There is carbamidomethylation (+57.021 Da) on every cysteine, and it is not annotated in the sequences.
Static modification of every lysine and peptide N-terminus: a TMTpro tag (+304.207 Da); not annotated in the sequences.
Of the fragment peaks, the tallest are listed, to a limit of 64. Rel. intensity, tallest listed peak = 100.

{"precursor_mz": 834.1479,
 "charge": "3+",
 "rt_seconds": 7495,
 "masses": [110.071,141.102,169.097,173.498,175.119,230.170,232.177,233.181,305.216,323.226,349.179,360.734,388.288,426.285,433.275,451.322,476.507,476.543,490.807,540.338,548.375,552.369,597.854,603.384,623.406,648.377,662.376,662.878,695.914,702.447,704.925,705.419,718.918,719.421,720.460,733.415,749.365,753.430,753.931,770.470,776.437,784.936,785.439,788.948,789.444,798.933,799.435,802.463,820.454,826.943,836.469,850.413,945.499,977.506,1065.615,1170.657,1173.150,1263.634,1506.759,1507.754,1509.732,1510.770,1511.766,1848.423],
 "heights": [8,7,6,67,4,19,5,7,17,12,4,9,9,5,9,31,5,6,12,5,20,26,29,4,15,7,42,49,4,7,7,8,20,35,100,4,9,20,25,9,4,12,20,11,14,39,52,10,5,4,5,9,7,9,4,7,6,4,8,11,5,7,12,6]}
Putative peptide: KNEVDEICALPATK [0.99]
Modified residues: only the fixed ones
Molecular formula: C91[13C]21H189N21[15N]6O33S
Precursor error: +1.2 ppm
Intensity explained: 51%
Source protein: Host cell factor 2 (Hcfc2, Q9D968)
Position in protein: 484-497
Protein's organism: Mus musculus
Observed mass: 2499.422 Da
Order not fixed by the main ion series: K1-N2, A9-L10
Annotation: y1 (451.32), y2 (552.37), y3 (623.41), y4 (720.46), y4^2 (360.73), b2^2 (426.29), b3^2 (490.81), b4^2 (540.34), b5^2 (597.85), b6^2 (662.38), b7^2 (718.92), b8^2 (798.93), y4-18 (702.45), intact tag (305.22), b6^2+i (662.88), b7^2+i (719.42), b8^2+i (799.44)

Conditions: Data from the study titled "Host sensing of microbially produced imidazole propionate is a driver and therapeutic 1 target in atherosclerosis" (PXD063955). Sample organism: Mus musculus. Protein digestion was performed with trypsin. Fragmentation by HCD; spectra measured on Orbitrap Fusion.